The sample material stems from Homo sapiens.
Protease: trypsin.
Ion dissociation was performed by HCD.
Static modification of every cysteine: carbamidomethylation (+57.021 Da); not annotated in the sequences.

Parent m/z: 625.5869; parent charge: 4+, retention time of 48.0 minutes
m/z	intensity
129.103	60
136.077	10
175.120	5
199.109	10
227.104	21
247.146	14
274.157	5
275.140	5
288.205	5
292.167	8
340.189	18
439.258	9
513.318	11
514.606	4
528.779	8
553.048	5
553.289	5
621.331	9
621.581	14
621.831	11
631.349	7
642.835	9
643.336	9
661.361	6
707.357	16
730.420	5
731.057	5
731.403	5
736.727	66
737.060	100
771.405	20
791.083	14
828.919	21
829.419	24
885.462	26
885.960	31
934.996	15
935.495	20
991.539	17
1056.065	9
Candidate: KYPELVLDKELDREEEPQLR
Posterior probability: 99%
Modifications: none | Precursor mass error: +6.7 ppm | Species: Homo sapiens
Matched peaks:
129.103	60	none
136.077	10	imm Y
175.120	5	y1
199.109	10	internal PE-CO
227.104	21	internal PE
247.146	14	none
274.157	5	b2-H2O
275.140	5	b2-NH3
288.205	5	y2
292.167	8	b2
340.189	18	internal PEL
439.258	9	internal PELV
513.318	11	y4
514.606	4	y12^3+
528.779	8	y8^2+
553.048	5	none
553.289	5	none
621.331	9	precursor-NH3^4+
621.581	14	precursor-NH3^4+ isotope
621.831	11	precursor-NH3^4+ 2nd isotope
631.349	7	b5
642.835	9	y10^2+
643.336	9	y10^2+ isotope
661.361	6	y16^3+
707.357	16	y11^2+
730.420	5	b6
731.057	5	none
731.403	5	none
736.727	66	y18^3+
737.060	100	y18^3+ isotope
771.405	20	y6
791.083	14	y19^3+
828.919	21	y13^2+
829.419	24	y13^2+ isotope
885.462	26	y14^2+
885.960	31	y14^2+ isotope
934.996	15	y15^2+
935.495	20	y15^2+ isotope
991.539	17	y16^2+
1056.065	9	y17^2+